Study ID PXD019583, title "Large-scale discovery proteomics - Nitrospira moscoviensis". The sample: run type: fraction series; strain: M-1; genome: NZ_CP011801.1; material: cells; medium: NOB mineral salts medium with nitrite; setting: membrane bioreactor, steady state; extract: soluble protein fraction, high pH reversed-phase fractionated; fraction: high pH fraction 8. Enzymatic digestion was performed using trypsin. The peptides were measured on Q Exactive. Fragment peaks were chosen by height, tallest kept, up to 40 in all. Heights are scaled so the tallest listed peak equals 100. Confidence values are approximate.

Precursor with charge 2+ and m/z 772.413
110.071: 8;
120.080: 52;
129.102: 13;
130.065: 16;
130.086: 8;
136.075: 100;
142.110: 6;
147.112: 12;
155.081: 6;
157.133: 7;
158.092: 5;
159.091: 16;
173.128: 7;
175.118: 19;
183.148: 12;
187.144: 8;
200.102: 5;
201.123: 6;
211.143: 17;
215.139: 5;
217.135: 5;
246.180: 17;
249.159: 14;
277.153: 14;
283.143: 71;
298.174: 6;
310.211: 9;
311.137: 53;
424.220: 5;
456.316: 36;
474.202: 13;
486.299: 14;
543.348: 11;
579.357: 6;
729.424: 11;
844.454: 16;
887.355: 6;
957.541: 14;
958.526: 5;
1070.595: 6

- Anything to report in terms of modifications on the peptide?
  No, none.

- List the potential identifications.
  YFYLLDWSPIVK, 99%

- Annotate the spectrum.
  147.112,y1
246.180,y2
456.316,y4
543.348,y5
729.424,y6
844.454,y7
957.541,y8
311.137,b2
474.202,b3
129.102,y1-H2O
130.086,y1-NH3
283.143,a2
183.148,internal-PI-CO
211.143,internal-PI
249.159,internal-YL-CO
277.153,internal-YL
298.174,internal-SPI
310.211,internal-PIV
424.220,internal-FYL
120.080,imm. F
136.075,imm. Y
159.091,imm. W

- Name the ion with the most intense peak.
  That peak, m/z 136.075, is imm. Y: the immonium ion of tyrosine.

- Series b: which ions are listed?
  b2 and b3.

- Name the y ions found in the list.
  y1, y2, y4, y5, y6, y7 and y8.